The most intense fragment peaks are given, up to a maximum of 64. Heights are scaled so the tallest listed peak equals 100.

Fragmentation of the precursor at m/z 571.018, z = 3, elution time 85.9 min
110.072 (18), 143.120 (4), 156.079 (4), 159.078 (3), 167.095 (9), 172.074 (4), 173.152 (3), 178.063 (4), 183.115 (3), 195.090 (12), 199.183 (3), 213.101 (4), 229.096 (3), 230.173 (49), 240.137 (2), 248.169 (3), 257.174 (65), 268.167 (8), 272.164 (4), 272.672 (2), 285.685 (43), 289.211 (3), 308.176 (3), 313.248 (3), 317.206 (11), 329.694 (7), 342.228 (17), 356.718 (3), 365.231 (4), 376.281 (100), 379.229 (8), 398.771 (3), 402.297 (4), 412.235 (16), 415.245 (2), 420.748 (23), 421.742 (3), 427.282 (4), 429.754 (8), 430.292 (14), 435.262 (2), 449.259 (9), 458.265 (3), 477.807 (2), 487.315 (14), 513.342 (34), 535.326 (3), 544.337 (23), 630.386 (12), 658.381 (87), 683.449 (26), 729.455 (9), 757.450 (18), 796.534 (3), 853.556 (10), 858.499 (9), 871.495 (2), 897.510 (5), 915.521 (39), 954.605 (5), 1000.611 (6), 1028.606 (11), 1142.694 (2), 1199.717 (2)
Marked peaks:
y1 +K(tmt): 376.281
y2 +H: 513.342
y2^2+: 257.174
y3^2+ +G: 285.685
y4 +L: 683.449
y4^2+: 342.228
y5 +L: 796.534
y5^2+: 398.771
y6 +G: 853.556
y6^2+: 427.282
y7 +T: 954.605
y7^2+: 477.807
b1 +(tmt)-S: 317.206
b2 +L: 430.292
b3 +G: 487.315
b4 +G: 544.337
b5 +N: 658.381
b6 +V: 757.450
b7 +T: 858.499
b8 +G: 915.521
b9 +L: 1028.606
b8-H2O: 897.510
a1: 289.211
a2: 402.297
a5: 630.386
a6: 729.455
a9: 1000.611
int(TG): 159.078
int(GH-CO): 167.095
int(GN): 172.074
int(GH): 195.090
int(GGN): 229.096
int(TGL): 272.164
int(LGH): 308.176
imm(H): 110.072
tag ion: 230.173
Ranked matches:
* (tmt)-SLGGNVTGLLGHK(tmt): 99%
PTMs: a TMT 6/10/11-plex tag on the N-terminus and a TMT 6/10/11-plex tag on K13; Molecular formula: C70[13C]8H133N19[15N]2O21; Bonds covered: 12 of 12; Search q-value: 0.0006; Organism: Desulfitobacterium hafniense; Precursor neutral mass: 1710.032 Da; Termini: one end was not made by the enzyme; Residues the ladder does not order: none

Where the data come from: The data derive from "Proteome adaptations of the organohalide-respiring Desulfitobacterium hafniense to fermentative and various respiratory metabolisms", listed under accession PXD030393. The origin of the sample is Desulfitobacterium hafniense DCB-2. The sample: strain: DCB-2; material: cells; extract: OFF-Gel peptide fraction; fraction: 12. Digest: trypsin. Which instrument and fragmentation? Orbitrap Fusion Lumos and HCD.